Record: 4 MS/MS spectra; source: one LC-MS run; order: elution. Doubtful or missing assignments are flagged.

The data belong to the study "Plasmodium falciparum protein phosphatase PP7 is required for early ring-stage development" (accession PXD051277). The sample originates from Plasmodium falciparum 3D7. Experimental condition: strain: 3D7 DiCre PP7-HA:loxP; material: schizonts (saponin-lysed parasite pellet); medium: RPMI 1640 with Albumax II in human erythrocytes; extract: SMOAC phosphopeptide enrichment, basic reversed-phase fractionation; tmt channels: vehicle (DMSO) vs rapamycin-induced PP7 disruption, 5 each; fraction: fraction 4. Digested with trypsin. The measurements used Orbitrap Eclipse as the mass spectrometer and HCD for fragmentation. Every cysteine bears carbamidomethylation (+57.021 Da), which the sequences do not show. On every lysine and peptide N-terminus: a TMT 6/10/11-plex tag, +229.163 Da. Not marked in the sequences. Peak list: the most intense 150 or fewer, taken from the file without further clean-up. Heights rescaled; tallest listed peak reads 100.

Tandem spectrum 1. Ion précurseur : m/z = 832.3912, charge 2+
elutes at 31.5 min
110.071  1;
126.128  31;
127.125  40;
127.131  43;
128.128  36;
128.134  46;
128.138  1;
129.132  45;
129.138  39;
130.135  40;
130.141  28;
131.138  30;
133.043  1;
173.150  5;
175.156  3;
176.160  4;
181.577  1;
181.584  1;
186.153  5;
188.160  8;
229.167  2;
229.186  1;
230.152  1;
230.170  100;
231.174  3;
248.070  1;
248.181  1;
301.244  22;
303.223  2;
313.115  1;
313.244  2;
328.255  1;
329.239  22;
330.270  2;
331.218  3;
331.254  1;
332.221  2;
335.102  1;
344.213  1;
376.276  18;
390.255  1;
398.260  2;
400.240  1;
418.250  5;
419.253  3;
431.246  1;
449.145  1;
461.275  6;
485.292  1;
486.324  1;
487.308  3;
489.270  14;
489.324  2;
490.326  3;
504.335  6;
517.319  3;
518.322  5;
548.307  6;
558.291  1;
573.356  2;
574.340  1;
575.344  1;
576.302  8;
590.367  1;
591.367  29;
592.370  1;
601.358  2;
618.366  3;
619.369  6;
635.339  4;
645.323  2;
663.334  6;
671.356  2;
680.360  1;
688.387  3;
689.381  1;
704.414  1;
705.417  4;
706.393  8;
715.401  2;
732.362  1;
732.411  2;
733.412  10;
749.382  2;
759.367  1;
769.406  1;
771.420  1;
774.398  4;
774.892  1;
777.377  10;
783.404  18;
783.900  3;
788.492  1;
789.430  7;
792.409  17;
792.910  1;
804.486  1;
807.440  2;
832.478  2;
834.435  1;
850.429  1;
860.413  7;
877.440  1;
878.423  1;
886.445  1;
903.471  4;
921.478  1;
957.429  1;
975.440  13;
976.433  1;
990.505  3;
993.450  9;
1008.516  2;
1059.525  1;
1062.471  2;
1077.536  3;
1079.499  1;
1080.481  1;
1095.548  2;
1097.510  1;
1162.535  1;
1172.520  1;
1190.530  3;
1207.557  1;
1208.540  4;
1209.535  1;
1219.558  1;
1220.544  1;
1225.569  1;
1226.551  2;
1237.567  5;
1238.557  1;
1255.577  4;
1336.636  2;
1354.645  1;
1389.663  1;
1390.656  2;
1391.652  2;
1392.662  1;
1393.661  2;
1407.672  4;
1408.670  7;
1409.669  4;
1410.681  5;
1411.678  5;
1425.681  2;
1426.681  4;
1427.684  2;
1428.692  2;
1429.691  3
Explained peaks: 376.276 y1 +K, 504.335 y2 +Q, 591.367 y3 +S, 706.393 y4 +D, 329.239 b1 +V, 489.270 b2 +C, 576.302 b3 +S, 663.334 b4 +S, 777.377 b5 +N, 486.324 y2-H2O, 487.308 y2-NH3, 573.356 y3-H2O, 574.340 y3-NH3, 688.387 y4-H2O, 789.430 y5-H3PO4, 903.471 y6-H3PO4, 990.505 y7-H3PO4, 1077.536 y8-H3PO4, 1237.567 y9-H3PO4, 558.291 b3-H2O, 645.323 b4-H2O, 759.367 b5-H2O, 860.413 b6-H3PO4, 975.440 b7-H3PO4, 1062.471 b8-H3PO4, 1190.530 b9-H3PO4, 301.244 a1, 461.275 a2, 548.307 a3, 635.339 a4, 749.382 a5, 783.404 precursor-H3PO4²⁺, 248.070 int(CS), 335.102 int(CSS), 449.145 int(CSSN), 133.043 Imm-C(cam), 230.170 intact tag, 126.128 reporter ion, 127.125 reporter ion, 127.131 reporter ion, 128.128 reporter ion, 128.134 reporter ion, 128.138 reporter ion, 129.132 reporter ion, 129.138 reporter ion, 130.135 reporter ion, 130.141 reporter ion, 131.138 reporter ion, 231.174 intact tag isotope, 592.370 y3 isotope, 783.900 precursor-H3PO4²⁺ isotope
What it could be:
  VCSSNT(ph)DSQK (0.95)
Modifications: phosphorylation on T6
Observed mass: 1662.768 Da

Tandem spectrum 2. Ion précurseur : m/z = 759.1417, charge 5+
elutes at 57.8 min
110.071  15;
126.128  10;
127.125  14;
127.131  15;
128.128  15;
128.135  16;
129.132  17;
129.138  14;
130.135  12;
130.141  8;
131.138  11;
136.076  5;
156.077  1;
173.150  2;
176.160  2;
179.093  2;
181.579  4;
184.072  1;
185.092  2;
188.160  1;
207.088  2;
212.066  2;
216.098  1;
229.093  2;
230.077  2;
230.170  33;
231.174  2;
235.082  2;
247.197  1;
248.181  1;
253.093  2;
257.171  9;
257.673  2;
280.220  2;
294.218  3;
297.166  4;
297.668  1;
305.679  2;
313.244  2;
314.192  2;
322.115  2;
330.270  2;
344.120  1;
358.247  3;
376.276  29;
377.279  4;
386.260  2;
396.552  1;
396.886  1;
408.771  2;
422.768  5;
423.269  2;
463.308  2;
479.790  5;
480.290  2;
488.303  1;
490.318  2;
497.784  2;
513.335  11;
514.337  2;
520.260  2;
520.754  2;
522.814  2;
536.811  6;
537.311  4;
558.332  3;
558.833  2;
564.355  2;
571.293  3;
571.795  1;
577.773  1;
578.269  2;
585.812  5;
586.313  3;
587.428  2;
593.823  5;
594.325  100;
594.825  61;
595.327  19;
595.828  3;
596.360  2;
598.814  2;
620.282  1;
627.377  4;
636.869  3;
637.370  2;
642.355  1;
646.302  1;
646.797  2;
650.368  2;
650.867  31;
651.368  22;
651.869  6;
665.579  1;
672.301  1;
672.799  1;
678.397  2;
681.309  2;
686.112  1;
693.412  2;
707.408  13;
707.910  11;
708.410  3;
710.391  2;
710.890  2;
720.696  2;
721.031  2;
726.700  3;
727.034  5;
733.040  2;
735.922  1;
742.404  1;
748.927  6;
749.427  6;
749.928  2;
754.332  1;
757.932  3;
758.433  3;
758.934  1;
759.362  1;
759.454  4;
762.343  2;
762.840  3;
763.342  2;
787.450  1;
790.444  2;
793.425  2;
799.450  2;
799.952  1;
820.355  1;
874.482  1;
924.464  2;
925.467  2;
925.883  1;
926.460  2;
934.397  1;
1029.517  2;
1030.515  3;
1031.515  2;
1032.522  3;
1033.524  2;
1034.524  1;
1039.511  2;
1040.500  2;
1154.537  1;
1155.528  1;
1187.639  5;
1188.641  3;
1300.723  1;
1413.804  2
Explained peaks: 376.276 y1 +K, 513.335 y2 +H, 257.171 y2²⁺, 627.377 y3 +N, 314.192 y3²⁺, 742.404 y4 +D, 587.428 b1 +K, 294.218 b1²⁺, 358.247 b2²⁺ +Q, 422.768 b3²⁺ +E, 479.790 b4²⁺ +N, 536.811 b5²⁺ +N, 1187.639 b6 +D, 594.325 b6²⁺, 1300.723 b7 +I, 650.867 b7²⁺, 1413.804 b8 +L, 707.408 b8²⁺, 305.679 y3-NH3²⁺, 925.467 y6-H3PO4, 1039.511 y7-H3PO4, 520.260 y7-H3PO4²⁺, 1154.537 y8-H3PO4, 577.773 y8-H3PO4²⁺, 646.302 y9-H3PO4²⁺, 585.812 b6-NH3²⁺, 642.355 b7-NH3²⁺, 748.927 b9-H3PO4²⁺, 799.450 b10-H3PO4²⁺, 216.098 int(TN), 229.093 int(NN), 230.077 int(ND), 253.093 int(HD), 344.120 int(NND), 110.071 Imm-H, 136.076 Imm-Y, 230.170 intact tag, 126.128 reporter ion, 127.125 reporter ion, 127.131 reporter ion, 128.128 reporter ion, 128.135 reporter ion, 129.132 reporter ion, 129.138 reporter ion, 130.135 reporter ion, 130.141 reporter ion, 131.138 reporter ion, 231.174 intact tag isotope, 257.673 y2²⁺ isotope, 377.279 y1 isotope, 423.269 b3²⁺ isotope, 480.290 b4²⁺ isotope, 514.337 y2 isotope, 537.311 b5²⁺ isotope, 578.269 y8-H3PO4²⁺ isotope, 586.313 b6-NH3²⁺ isotope, 594.825 b6²⁺ isotope, 595.327 b6²⁺ 2nd isotope, 595.828 b6²⁺ 3rd isotope, 651.368 b7²⁺ isotope, 651.869 b7²⁺ 2nd isotope, 707.910 b8²⁺ isotope, 708.410 b8²⁺ 2nd isotope, 749.427 b9-H3PO4²⁺ isotope, 749.928 b9-H3PO4²⁺ 2nd isotope, 799.952 b10-H3PO4²⁺ isotope, 1188.641 b6 isotope
What it could be:
  KQENNDILT(ph)TNNNDYSHDNS(ph)NDNHK (0.80)
  KQENNDILTT(ph)NNNDYSHDNS(ph)NDNHK (0.10)
Positional isomers that this scan does not fully resolve.
Observed mass: 3790.672 Da

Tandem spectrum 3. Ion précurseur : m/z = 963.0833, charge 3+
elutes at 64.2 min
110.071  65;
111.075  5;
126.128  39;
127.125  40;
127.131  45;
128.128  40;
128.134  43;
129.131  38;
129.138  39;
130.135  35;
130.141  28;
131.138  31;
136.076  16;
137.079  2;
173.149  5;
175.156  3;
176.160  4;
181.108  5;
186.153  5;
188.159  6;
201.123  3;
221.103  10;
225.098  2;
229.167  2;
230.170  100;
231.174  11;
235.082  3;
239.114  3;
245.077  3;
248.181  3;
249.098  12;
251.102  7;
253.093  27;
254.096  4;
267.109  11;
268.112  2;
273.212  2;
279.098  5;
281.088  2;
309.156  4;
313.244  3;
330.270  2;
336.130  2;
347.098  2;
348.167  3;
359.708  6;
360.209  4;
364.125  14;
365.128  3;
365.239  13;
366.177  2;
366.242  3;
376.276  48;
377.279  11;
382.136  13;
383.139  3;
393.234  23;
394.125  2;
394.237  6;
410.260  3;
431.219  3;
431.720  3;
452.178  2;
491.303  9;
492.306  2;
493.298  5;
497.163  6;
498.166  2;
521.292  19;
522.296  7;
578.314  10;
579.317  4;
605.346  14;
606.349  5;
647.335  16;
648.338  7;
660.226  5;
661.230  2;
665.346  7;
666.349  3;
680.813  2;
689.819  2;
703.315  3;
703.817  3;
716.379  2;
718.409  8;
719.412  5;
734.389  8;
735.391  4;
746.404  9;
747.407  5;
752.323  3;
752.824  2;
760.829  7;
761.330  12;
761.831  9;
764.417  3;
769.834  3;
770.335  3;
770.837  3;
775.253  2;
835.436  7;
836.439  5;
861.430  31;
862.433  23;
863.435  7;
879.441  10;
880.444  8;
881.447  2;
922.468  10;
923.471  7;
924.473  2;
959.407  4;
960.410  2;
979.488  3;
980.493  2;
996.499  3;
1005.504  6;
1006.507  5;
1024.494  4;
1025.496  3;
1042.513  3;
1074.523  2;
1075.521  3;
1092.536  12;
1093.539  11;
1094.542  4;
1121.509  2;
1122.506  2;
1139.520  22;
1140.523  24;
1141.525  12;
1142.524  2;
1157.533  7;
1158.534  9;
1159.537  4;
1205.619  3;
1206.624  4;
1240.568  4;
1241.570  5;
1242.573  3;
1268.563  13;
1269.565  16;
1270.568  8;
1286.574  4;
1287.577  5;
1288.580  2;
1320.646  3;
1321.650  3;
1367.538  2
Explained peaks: 376.276 y1 +K, 491.303 y2 +D, 605.346 y3 +N, 734.389 y4 +E, 835.436 y5 +T, 922.468 y6 +S, 393.234 b1 +Y, 521.292 b2 +Q, 578.314 b3 +G, 959.407 b6 +S(ph)VD, 716.379 y4-H2O, 1005.504 y7-CH4SO, 1092.536 y8-CH4SO, 1205.619 y9-CH4SO, 1320.646 y10-CH4SO, 647.335 b4-H3PO4, 746.404 b5-H3PO4, 861.430 b6-H3PO4, 1024.494 b7-H3PO4, 1139.520 b8-H3PO4, 1268.563 b9-H3PO4, 703.315 b10-H3PO4²⁺, 760.829 b11-H3PO4²⁺, 365.239 a1, 493.298 a2, 201.123 int(IS), 225.098 int(HD-CO), 239.114 int(EH-CO), 245.077 int(DE), 249.098 int(EH-H2O), 251.102 int(DY-CO), 253.093 int(HD), 267.109 int(EH), 279.098 int(DY), 364.125 int(DEH-H2O), 366.177 int(HDI), 382.136 int(DEH), 394.125 int(DYD), 497.163 int(DEHD), 110.071 Imm-H, 136.076 Imm-Y, 230.170 intact tag, 126.128 reporter ion, 127.125 reporter ion, 127.131 reporter ion, 128.128 reporter ion, 128.134 reporter ion, 129.131 reporter ion, 129.138 reporter ion, 130.135 reporter ion, 130.141 reporter ion, 131.138 reporter ion, 111.075 Imm-H isotope, 137.079 Imm-Y isotope, 231.174 intact tag isotope, 254.096 int(HD) isotope, 268.112 int(EH) isotope, 365.128 int(DEH-H2O) isotope, 366.242 a1 isotope, 377.279 y1 isotope, 383.139 int(DEH) isotope, 394.237 b1 isotope, 492.306 y2 isotope, 498.166 int(DEHD) isotope, 522.296 b2 isotope, 579.317 b3 isotope, 606.349 y3 isotope, 648.338 b4-H3PO4 isotope, 703.817 b10-H3PO4²⁺ isotope, 735.391 y4 isotope, 747.407 b5-H3PO4 isotope, 761.330 b11-H3PO4²⁺ isotope, 761.831 b11-H3PO4²⁺ 2nd isotope, 836.439 y5 isotope, 862.433 b6-H3PO4 isotope, 863.435 b6-H3PO4 2nd isotope, 923.471 y6 isotope, 924.473 y6 2nd isotope, 960.410 b6 isotope, 1006.507 y7-CH4SO isotope, 1025.496 b7-H3PO4 isotope, 1093.539 y8-CH4SO isotope, 1094.542 y8-CH4SO 2nd isotope, 1140.523 b8-H3PO4 isotope, 1141.525 b8-H3PO4 2nd isotope, 1142.524 b8-H3PO4 3rd isotope, 1206.624 y9-CH4SO isotope, 1269.565 b9-H3PO4 isotope, 1270.568 b9-H3PO4 2nd isotope, 1321.650 y10-CH4SO isotope
What it could be:
  YQGS(ph)VDYDEHDISM(ox)STENDK (0.75)
  YQGSVDYDEHDIS(ph)M(ox)STENDK (0.20)
Positional isomers that this scan does not fully resolve.
Observed mass: 2886.228 Da

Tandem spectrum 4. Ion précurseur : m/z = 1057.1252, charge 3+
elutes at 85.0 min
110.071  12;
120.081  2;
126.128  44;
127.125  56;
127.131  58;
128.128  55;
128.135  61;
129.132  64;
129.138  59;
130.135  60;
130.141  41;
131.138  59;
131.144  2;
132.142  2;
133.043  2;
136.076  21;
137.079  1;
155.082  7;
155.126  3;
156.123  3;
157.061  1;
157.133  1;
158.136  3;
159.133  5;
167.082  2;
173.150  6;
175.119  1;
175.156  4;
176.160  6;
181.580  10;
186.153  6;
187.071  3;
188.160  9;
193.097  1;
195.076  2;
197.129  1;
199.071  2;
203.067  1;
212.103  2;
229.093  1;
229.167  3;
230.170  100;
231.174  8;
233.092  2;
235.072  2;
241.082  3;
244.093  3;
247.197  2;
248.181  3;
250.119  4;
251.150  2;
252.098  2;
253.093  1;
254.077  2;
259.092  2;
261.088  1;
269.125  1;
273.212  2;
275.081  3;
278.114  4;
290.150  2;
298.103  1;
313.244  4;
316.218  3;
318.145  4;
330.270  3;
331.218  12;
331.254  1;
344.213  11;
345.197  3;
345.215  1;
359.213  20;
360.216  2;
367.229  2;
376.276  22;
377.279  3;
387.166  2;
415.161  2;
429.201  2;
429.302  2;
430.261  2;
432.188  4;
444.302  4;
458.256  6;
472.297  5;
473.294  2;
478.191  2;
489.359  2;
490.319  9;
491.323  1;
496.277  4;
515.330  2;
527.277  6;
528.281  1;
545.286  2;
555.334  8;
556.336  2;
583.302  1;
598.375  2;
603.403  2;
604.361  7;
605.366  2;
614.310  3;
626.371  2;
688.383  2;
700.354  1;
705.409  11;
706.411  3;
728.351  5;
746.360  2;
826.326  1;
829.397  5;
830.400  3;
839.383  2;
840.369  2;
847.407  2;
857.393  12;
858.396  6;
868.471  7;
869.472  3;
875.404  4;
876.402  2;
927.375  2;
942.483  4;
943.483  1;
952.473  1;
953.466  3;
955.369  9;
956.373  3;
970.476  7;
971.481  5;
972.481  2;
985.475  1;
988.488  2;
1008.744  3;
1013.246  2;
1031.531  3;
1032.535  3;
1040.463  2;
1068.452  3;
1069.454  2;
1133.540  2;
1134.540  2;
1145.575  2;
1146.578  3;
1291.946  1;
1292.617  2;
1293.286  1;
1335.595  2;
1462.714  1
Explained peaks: 376.276 y1 +K, 490.319 y2 +N, 604.361 y3 +N, 705.409 y4 +T, 868.471 y5 +Y, 1031.531 y6 +Y, 1145.575 y7 +N, 1462.714 y10 +PGY, 344.213 b1 +N, 458.256 b2 +N, 545.286 b3 +S, 826.326 b5 +S(ph)N, 955.369 b6 +E, 1068.452 b7 +I, 473.294 y2-NH3, 688.383 y4-NH3, 527.277 b3-H2O, 614.310 b4-H3PO4, 728.351 b5-H3PO4, 857.393 b6-H3PO4, 970.476 b7-H3PO4, 1133.540 b8-H3PO4, 1335.595 b10-H3PO4, 316.218 a1, 430.261 a2, 927.375 a6, 1040.463 a7, 269.125 int(NPG), 318.145 int(PGY), 432.188 int(NPGY), 133.043 Imm-C(cam), 136.076 Imm-Y, 230.170 intact tag, 126.128 reporter ion, 127.125 reporter ion, 127.131 reporter ion, 128.128 reporter ion, 128.135 reporter ion, 129.132 reporter ion, 129.138 reporter ion, 130.135 reporter ion, 130.141 reporter ion, 131.138 reporter ion, 131.144 reporter ion, 132.142 reporter ion isotope, 137.079 Imm-Y isotope, 231.174 intact tag isotope, 345.215 b1 isotope, 377.279 y1 isotope, 491.323 y2 isotope, 528.281 b3-H2O isotope, 605.366 y3 isotope, 706.411 y4 isotope, 858.396 b6-H3PO4 isotope, 869.472 y5 isotope, 956.373 b6 isotope, 971.481 b7-H3PO4 isotope, 972.481 b7-H3PO4 2nd isotope, 1032.535 y6 isotope, 1069.454 b7 isotope, 1134.540 b8-H3PO4 isotope, 1146.578 y7 isotope
What it could be:
  NNSS(ph)NEIYSDCNPGYNYYTNNK (0.80)
  NNS(ph)SNEIYSDCNPGYNYYTNNK (0.15)
Positional isomers that this scan does not fully resolve.
Observed mass: 3168.354 Da